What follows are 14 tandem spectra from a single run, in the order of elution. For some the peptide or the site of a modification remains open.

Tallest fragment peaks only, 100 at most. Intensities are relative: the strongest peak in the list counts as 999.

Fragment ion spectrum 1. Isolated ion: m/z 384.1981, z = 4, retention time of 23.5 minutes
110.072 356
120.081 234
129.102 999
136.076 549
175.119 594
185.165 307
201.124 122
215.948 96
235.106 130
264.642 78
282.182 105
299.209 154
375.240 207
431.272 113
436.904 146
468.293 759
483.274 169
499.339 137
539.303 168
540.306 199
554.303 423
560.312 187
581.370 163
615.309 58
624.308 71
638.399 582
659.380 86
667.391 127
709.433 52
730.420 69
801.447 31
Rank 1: ASKEGMEAAVEKQR
Chance of being right: 0.99
Theoretical neutral mass: 1532.7617 Da
Precursor error: +1.0 ppm
Explained intensity: 16%
Protein: 5'-3' exoribonuclease 2 (Xrn2, Q9DBR1)
Fragment assignments: 175.119 [y1], 431.272 [y3], 560.312 [y4], 659.380 [y5], 730.420 [y6], 801.447 [y7], 624.308 [y11(2+)], 615.309 [y11-18(2+)]

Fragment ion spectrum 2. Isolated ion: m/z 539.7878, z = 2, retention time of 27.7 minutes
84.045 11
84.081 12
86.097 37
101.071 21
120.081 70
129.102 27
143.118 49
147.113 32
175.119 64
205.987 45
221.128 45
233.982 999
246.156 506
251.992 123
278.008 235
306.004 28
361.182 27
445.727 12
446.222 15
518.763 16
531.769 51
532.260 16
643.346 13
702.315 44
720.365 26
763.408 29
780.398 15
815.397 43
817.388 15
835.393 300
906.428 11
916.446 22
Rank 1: AVQHFYSVK
Chance of being right: 0.90
Theoretical neutral mass: 1077.5607 Da
Precursor error: +0.3 ppm
Explained intensity: 11%
Protein: Steroid hormone receptor ERR2 (Esrrb, Q61539)
Fragment assignments: 147.113 [y1], 643.346 [y5], 780.398 [y6], 129.102 [y1-18], 445.727 [y7-18(2+)], 446.222 [y7-17(2+)], 815.397 [b7-18], 143.118 [a2], 84.045 [immonium Q-17], 84.081 [immonium K-17], 101.071 [immonium Q], 120.081 [immonium F]

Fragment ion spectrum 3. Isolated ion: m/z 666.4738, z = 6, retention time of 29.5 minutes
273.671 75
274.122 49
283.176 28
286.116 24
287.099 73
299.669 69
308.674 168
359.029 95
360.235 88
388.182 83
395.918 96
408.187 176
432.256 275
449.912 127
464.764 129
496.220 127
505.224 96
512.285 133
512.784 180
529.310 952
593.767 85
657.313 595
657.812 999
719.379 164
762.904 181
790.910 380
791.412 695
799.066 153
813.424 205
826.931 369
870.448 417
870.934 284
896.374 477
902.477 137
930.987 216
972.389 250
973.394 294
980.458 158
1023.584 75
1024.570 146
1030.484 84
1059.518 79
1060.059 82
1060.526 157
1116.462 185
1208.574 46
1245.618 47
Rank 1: NGDNNSSNHNGEGNGPSSHSAVGPSFTGRTEPSKSPGSLR
Chance of being right: 0.60
Close rivals: none of these - 0.40
Fragment assignments: 432.256 [y4], 529.310 [y5], 308.674 [y6(2+)], 464.764 [y9(2+)], 902.477 [y17(2+)], 930.987 [y18(2+)], 287.099 [b3], 512.285 [y5-17], 299.669 [y6-18(2+)]

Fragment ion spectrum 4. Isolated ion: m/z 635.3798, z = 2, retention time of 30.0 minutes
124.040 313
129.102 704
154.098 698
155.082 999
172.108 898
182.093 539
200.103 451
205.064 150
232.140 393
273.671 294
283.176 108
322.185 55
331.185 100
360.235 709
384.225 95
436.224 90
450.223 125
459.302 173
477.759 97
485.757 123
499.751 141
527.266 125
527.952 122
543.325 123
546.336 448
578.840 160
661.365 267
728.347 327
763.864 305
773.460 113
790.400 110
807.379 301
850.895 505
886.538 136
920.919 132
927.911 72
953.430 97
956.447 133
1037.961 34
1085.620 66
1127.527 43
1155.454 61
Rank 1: IAAQLLKQEQK
Chance of being right: 0.90
Theoretical neutral mass: 1268.7452 Da
Precursor error: -0.1 ppm
Explained intensity: 13%
Protein: Leucine-rich repeat and calponin homology domain-containing protein 2 (Lrch2, Q3UMG5)
Fragment assignments: 773.460 [y6], 886.538 [y7], 1085.620 [y9], 543.325 [y9(2+)], 578.840 [y10(2+)], 384.225 [b4], 129.102 [y1-18]

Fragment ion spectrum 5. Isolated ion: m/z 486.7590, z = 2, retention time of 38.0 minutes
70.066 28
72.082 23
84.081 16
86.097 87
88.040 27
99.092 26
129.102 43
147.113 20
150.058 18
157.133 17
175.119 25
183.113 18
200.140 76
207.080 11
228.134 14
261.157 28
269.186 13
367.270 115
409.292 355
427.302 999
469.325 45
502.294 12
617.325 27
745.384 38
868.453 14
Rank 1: NLQDVVER
Chance of being right: 0.90
Theoretical neutral mass: 971.5036 Da
Precursor error: -0.2 ppm
Explained intensity: 16%
Protein: DNA ligase 3 (Lig3, P97386)
Fragment assignments: 175.119 [y1], 502.294 [y4], 617.325 [y5], 745.384 [y6], 228.134 [b2], 200.140 [a2], 72.082 [immonium V], 86.097 [immonium L/I], 88.040 [immonium D]

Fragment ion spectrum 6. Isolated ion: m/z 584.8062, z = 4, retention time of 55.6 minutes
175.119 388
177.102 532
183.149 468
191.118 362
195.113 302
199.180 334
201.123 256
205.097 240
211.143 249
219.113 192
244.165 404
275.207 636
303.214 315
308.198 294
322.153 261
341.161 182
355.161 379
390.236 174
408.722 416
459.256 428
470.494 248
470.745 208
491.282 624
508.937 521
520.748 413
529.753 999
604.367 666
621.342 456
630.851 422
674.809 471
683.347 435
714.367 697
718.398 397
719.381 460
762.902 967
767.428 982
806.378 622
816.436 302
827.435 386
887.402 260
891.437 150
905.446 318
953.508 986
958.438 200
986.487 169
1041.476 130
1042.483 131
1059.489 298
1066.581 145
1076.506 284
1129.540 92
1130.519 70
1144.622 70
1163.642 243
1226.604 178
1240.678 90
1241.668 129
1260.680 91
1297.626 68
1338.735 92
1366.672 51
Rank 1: QGDVYRQGATPPIWYLTDKK
Chance of being right: 0.90
Theoretical neutral mass: 2335.1961 Da
Precursor error: -0.2 ppm
Explained intensity: 36%
Protein: Double-stranded RNA-specific adenosine deaminase (Adar, Q99MU3)
Fragment assignments: 275.207 [y2], 390.236 [y3], 491.282 [y4], 604.367 [y5], 767.428 [y6], 953.508 [y7], 1066.581 [y8], 1163.642 [y9], 630.851 [y10(2+)], 1076.506 [b10], 887.402 [b8-17], 958.438 [b9-17], 1059.489 [b10-17], 529.753 [b10-18(2+)], 1366.672 [b13-17], 683.347 [b13-18(2+)], 308.198 [int(PPI)]

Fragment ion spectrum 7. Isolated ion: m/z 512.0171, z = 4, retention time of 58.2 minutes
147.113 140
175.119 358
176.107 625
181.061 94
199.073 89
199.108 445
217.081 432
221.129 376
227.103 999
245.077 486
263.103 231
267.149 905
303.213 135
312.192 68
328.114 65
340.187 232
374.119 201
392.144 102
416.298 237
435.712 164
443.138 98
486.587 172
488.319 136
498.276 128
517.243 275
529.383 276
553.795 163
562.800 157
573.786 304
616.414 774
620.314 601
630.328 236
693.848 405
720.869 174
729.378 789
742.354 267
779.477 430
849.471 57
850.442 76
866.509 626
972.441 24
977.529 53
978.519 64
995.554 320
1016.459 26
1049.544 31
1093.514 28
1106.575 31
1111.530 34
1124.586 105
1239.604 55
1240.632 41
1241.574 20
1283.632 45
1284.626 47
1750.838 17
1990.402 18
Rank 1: FTPEIPTLLYHGTREDR
Chance of being right: 0.90
Theoretical neutral mass: 2044.0378 Da
Precursor error: +0.7 ppm
Explained intensity: 24%
Protein: Lymphocyte-specific helicase (Hells, Q60848)
Fragment assignments: 175.119 [y1], 435.712 [y7(2+)], 517.243 [y8(2+)], 573.786 [y9(2+)], 630.328 [y10(2+)], 729.378 [y12(2+)], 486.587 [y12(3+)], 850.442 [y14(2+)], 1016.459 [y8-17], 720.869 [y12-17(2+)], 221.129 [a2], 312.192 [int(IPT)], 340.187 [int(PEI)]
Probable second peptide in the scan: FFDEESYSLLRK, 3+, precursor 511.92. Ions: 147.113 [y1], 303.213 [y2], 416.298 [y3], 529.383 [y4], 616.414 [y5], 779.477 [y6], 866.509 [y7], 995.554 [y8], 1124.586 [y9]

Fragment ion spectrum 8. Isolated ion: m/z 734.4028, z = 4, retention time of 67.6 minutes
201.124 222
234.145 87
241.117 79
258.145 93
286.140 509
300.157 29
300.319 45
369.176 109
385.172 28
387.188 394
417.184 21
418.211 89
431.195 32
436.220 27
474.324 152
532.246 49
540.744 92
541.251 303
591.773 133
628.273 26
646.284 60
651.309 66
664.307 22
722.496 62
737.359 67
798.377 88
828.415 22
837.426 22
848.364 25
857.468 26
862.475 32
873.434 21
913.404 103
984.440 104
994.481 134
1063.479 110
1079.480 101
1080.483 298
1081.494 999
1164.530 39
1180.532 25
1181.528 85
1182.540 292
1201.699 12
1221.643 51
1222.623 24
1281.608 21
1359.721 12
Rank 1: [Gln->pyro-Glu]-QLVARPDVVEMHDVTAQDPKLLVHLK
Chance of being right: 0.60
Close rivals: none of these - 0.40
Fragment assignments: 722.496 [y6], 474.324 [y8(2+)], 862.475 [b8], 1221.643 [b11], 737.359 [b13(2+)], 837.426 [b15(2+)], 994.481 [b18(2+)], 828.415 [b15-18(2+)]

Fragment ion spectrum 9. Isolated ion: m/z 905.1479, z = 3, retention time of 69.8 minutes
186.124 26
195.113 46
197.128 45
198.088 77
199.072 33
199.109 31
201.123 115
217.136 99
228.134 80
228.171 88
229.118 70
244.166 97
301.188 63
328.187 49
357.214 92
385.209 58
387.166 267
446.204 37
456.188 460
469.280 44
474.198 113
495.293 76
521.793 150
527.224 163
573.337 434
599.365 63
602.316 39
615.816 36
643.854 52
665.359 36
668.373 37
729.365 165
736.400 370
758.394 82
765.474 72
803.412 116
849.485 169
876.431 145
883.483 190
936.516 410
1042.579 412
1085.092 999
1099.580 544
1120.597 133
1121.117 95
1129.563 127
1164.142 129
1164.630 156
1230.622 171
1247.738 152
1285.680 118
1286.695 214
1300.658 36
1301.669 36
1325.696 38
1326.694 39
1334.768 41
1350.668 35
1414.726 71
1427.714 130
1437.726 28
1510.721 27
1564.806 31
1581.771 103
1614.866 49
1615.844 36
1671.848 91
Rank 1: VKEVEELSKGSLESVYSLYPTLSR
Chance of being right: 0.99
Theoretical neutral mass: 2712.4222 Da
Precursor error: -0.1 ppm
Explained intensity: 29%
Protein: Serine-protein kinase ATM (Atm, Q62388)
Fragment assignments: 573.337 [y5], 736.400 [y6], 849.485 [y7], 936.516 [y8], 1285.680 [y11], 1414.726 [y12], 1671.848 [y15], 228.171 [b2], 357.214 [b3], 1042.579 [b9], 521.793 [b9(2+)], 758.394 [b14(2+)], 1614.866 [b15]

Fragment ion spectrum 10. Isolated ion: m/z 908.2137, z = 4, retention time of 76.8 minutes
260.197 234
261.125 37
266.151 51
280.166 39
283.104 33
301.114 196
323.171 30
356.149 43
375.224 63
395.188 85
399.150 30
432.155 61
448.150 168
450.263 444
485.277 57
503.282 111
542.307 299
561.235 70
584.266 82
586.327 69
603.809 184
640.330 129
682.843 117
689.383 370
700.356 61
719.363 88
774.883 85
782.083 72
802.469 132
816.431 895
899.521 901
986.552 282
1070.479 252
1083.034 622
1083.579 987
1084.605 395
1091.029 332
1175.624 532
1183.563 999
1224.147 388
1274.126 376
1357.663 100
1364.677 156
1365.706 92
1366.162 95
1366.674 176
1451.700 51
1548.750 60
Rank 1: WGPEEDKVELPPAELAQRDIDASPSPLSVQDLK
Chance of being right: 0.90
Theoretical neutral mass: 3628.8261 Da
Precursor error: -0.1 ppm
Explained intensity: 62%
Protein: SURP and G-patch domain-containing protein 1 (Sugp1, Q8CH02)
Fragment assignments: 260.197 [y2], 375.224 [y3], 503.282 [y4], 689.383 [y6], 802.469 [y7], 899.521 [y8], 450.263 [y8(2+)], 986.552 [y9], 542.307 [y10(2+)], 1175.624 [y22(2+)], 1224.147 [y23(2+)], 816.431 [y23(3+)], 1070.479 [b9], 1183.563 [b10], 1274.126 [b23(2+)], 1366.162 [b25(2+)], 485.277 [y4-18], 1357.663 [b25-17(2+)], 266.151 [int(PPA)], 640.330 [int(PLSVQD)], 1366.674 [b25(2+) 13C]

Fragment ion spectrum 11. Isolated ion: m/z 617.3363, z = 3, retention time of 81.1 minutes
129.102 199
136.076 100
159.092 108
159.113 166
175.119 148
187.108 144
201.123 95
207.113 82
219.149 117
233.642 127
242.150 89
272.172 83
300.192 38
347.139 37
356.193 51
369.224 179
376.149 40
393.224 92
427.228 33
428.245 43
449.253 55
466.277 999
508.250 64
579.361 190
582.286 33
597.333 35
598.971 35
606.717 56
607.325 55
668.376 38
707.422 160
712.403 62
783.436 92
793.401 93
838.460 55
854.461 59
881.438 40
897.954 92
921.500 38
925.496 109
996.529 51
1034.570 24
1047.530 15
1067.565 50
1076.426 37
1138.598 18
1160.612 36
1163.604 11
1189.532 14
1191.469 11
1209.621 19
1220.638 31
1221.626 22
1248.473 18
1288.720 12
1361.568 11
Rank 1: SVLQAAAAAAASMQLPPPR
Chance of being right: 0.99
Theoretical neutral mass: 1848.9880 Da
Precursor error: -0.5 ppm
Explained intensity: 61%
Protein: TOX high mobility group box family member 4 (Tox4, Q8BU11)
Fragment assignments: 175.119 [y1], 272.172 [y2], 369.224 [y3], 466.277 [y4], 233.642 [y4(2+)], 579.361 [y5], 707.422 [y6], 838.460 [y7], 996.529 [y9], 1067.565 [y10], 1138.598 [y11], 187.108 [b2], 300.192 [b3], 712.403 [b8], 783.436 [b9], 449.253 [y4-17], 159.113 [a2], 925.496 [prec(2+)], 242.150 [int(LQ)], 347.139 [int(SMQ)]
Probable second peptide in the scan: FSGDLDDQTCREDLHFLFSNHGEIKWVDFAR, 6+, precursor 617.12. Ions: 393.224 [y3], 508.250 [y4], 793.401 [y6], 921.500 [y7], 1220.638 [y10]

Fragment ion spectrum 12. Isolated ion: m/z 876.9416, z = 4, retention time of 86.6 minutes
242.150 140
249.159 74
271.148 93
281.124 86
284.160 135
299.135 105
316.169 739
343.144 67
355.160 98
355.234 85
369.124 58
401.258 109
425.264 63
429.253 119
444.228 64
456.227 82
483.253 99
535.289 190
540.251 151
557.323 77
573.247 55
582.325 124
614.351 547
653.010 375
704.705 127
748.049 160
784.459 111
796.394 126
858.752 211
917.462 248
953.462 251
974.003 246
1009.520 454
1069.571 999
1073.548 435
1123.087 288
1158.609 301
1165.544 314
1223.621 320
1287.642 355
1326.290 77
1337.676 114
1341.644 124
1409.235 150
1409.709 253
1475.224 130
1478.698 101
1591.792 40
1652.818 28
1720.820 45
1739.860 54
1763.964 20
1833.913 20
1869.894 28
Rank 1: MALIQMGSVEEAVQALIELHNHDLGENHHLR
Chance of being right: 0.90
Theoretical neutral mass: 3503.7402 Da
Precursor error: -0.8 ppm
Explained intensity: 40%
Protein: Polypyrimidine tract-binding protein 1 (Ptbp1, P17225)
Fragment assignments: 425.264 [y3], 1341.644 [y11], 1478.698 [y12], 1591.792 [y13], 796.394 [y13(2+)], 1720.820 [y14], 1833.913 [y15], 917.462 [y15(2+)], 974.003 [y16(2+)], 1009.520 [y17(2+)], 1073.548 [y18(2+)], 1123.087 [y19(2+)], 1158.609 [y20(2+)], 1287.642 [y22(2+)], 316.169 [b3], 429.253 [b4], 401.258 [a4], 355.234 [int(LIQ)]

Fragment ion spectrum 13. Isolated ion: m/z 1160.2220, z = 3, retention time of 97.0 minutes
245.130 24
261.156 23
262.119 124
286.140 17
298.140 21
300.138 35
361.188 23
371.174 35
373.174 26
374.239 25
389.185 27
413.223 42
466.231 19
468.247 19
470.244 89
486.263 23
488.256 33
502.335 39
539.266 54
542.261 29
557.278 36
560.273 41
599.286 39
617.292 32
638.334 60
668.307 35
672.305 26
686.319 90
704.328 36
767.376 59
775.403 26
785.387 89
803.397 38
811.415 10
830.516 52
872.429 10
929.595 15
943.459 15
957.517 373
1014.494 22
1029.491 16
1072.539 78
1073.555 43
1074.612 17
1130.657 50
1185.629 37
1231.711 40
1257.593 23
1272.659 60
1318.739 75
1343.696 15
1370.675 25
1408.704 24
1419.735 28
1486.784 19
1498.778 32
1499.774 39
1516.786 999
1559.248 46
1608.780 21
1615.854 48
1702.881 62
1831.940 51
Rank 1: FNVGEDCPVFDGLFEFCQLSTGGSVASAVKLNK
Chance of being right: 0.90
Theoretical neutral mass: 3477.6585 Da
Precursor error: -4.1 ppm
Explained intensity: 12%
Protein: Histone deacetylase 1 (Hdac1, O09106)
Fragment assignments: 261.156 [y2], 374.239 [y3], 502.335 [y4], 830.516 [y8], 1130.657 [y12], 1231.711 [y13], 1318.739 [y14], 262.119 [b2], 361.188 [b3]
Probable second peptide in the scan: MLGSVESVPFSLDPNTAAGWLK, 2+, precursor 1160.09. Ions: 389.185 [b4], 488.256 [b5], 704.328 [b7], 803.397 [b8], 957.517 [y9], 1072.539 [y10], 1185.629 [y11], 1272.659 [y12], 1419.735 [y13], 1516.786 [y14], 1615.854 [y15], 1702.881 [y16]

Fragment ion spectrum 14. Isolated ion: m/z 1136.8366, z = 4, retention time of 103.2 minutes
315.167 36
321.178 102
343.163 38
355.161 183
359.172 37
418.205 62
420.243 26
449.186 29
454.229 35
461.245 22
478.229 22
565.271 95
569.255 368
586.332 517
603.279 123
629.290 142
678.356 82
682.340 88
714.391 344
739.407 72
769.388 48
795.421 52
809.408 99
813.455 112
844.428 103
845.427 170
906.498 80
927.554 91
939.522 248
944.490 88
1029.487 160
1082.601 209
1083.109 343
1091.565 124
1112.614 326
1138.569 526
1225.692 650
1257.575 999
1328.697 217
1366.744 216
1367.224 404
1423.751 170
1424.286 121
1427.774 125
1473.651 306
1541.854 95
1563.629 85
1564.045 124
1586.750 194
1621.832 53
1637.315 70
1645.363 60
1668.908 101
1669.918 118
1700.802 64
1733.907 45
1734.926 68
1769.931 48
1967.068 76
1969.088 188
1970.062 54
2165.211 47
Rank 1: SNNLTDRIVVIPGKVEEVSLPEQVDIIISEPMGYMLFNER
Chance of being right: 0.90
Theoretical neutral mass: 4543.3342 Da
Precursor error: -3.7 ppm
Explained intensity: 47%
Protein: Histone-arginine methyltransferase CARM1 (Carm1, Q9WVG6)
Fragment assignments: 418.205 [y3], 565.271 [y4], 678.356 [y5], 809.408 [y6], 1029.487 [y8], 1257.575 [y10], 629.290 [y10(2+)], 1473.651 [y12], 1586.750 [y13], 1112.614 [b10], 1225.692 [b11], 1082.601 [b20(2+)], 1366.744 [b25(2+)], 478.229 [y7-17(2+)], 343.163 [int(QVD)], 355.161 [int(PEQ)], 449.186 [int(PMGY)], 454.229 [int(PEQV)], 569.255 [int(PEQVD)], 682.340 [int(PEQVDI)], 1083.109 [b20(2+) 13C]

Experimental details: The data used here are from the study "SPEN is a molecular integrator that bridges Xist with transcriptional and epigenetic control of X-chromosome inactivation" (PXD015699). The origin of the sample is Mus musculus. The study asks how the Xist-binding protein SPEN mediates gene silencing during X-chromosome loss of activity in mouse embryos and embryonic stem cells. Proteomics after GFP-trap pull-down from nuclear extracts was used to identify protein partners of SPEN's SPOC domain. Recorded for this sample: material: nuclear extract; extract: GFP-trap immunoprecipitate. Enzymatic digestion was performed using trypsin. Fragment spectra were generated by HCD and measured on Q Exactive HF-X.